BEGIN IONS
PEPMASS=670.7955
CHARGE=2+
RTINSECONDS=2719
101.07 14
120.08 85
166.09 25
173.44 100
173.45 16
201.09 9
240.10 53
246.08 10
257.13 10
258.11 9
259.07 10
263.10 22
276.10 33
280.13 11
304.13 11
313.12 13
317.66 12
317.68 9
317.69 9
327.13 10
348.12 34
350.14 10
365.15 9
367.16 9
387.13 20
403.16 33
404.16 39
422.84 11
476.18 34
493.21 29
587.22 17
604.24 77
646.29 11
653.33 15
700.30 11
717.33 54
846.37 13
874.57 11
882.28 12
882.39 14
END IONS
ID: AEM[Oxidation]QQIEQSNF (firm)
Chemical formula: C55H85N15O22S | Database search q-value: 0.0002 | Protein: Peroxisomal targeting signal 1 receptor (PEX5, P50542) | Organism: Homo sapiens | Measured neutral mass: 1339.576 Da | Residues whose order the peaks leave open: A1-E2
Assignments: 166.09 is y1, 280.13 is y2, 367.16 is y3, 201.09 is b2, 348.12 is b3, 476.18 is b4, 604.24 is b5, 717.33 is b6, 846.37 is b7, 263.10 is y2-NH3, 350.14 is y3-NH3, 587.22 is b5-NH3, 653.33 is b6-CH4SO, 700.30 is b6-NH3, 240.10 is int. EQ-H2O, 257.13 is int. QQ, 258.11 is int. EQ, 276.10 is int. M[Oxidation]Q, 404.16 is int. M[Oxidation]QQ, 101.07 is immonium Q, 120.08 is immonium F

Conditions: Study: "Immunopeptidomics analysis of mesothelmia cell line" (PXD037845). The sample comes from Homo sapiens. Enzyme: none (no digestion step). Source instrument: Orbitrap Fusion.